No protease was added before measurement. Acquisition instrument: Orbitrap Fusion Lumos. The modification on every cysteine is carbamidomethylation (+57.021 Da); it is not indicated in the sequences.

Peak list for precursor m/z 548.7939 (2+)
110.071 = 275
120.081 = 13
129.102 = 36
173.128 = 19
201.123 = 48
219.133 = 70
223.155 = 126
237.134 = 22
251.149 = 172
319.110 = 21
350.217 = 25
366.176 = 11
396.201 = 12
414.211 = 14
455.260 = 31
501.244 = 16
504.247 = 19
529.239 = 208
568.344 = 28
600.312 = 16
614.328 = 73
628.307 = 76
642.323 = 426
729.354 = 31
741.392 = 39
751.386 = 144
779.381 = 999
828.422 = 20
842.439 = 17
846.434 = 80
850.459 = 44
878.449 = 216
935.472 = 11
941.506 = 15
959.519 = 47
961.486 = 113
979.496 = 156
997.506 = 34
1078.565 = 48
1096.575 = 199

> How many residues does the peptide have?
9 residues in total.

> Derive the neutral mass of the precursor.
The m/z less the proton mass (1.00728), all multiplied by 2, is 1095.573 Da.

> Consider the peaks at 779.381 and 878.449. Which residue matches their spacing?
Gap: 99.068 | Match: valine (V) | Residue mass: 99.068

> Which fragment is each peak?
ion	m/z
b6	779.38
b5	642.32
imm(H)	110.07
b7	878.45
b4	529.24
precursor	1096.58
b2	251.15
b8	979.50
a6	751.39
a2	223.16
b8-H2O	961.49
y7	846.43
a5	614.33
y2	219.13
y2-H2O	201.12
y8	959.52
a7	850.46
y4	455.26
y5	568.34
IHV internal	350.22
HV internal	237.13
y7-H2O	828.42
a4	501.24
y8-H2O	941.51
b3	414.21
b3-H2O	396.20
DIH internal	366.18

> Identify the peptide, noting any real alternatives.
HLYDIHVTV - secure

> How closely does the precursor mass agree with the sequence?
m/z calculated: 548.7929. Resulting error: +1.8 ppm.

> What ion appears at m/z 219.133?
Assignment for m/z 219.133: y2, i.e. the last 2 residues (TV), charge 1+.

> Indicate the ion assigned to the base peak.
At m/z 779.381: b6, corresponding to the first 6 residues (HLYDIH), charge 1+.